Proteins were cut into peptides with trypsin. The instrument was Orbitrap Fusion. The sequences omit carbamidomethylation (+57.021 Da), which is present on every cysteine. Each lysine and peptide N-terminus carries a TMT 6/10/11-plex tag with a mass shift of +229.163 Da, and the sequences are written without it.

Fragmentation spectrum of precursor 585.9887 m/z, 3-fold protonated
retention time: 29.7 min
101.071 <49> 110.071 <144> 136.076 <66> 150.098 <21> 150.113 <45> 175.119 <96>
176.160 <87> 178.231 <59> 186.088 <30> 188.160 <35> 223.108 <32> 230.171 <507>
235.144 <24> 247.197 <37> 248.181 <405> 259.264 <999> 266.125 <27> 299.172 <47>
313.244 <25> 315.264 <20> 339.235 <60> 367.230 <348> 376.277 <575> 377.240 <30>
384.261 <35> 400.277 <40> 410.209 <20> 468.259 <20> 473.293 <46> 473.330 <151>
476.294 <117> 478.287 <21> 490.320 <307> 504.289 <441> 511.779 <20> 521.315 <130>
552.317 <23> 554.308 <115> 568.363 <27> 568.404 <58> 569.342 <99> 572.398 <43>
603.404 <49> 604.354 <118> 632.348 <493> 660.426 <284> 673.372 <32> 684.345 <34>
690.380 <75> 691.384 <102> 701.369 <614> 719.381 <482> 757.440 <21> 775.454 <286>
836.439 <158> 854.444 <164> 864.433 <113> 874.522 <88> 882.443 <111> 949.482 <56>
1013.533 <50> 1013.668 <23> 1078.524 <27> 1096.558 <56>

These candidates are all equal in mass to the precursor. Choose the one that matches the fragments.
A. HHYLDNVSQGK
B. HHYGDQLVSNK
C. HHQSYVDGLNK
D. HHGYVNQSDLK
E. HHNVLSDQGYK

C

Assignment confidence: 99%
Annotation:
101.071 → imm Q
110.071 → imm H
136.076 → imm Y
230.171 → cleaved tag
266.125 → internal HQ
339.235 → a1
367.230 → b1
376.277 → y1
473.293 → y2-NH3
476.294 → a2
490.320 → y2
504.289 → b2
603.404 → y3
604.354 → a3
632.348 → b3
660.426 → y4
691.384 → a4
701.369 → b4-H2O
719.381 → b4
757.440 → y5-H2O
775.454 → y5
854.444 → a5
864.433 → b5-H2O
874.522 → y6
882.443 → b5
1078.524 → b7-H2O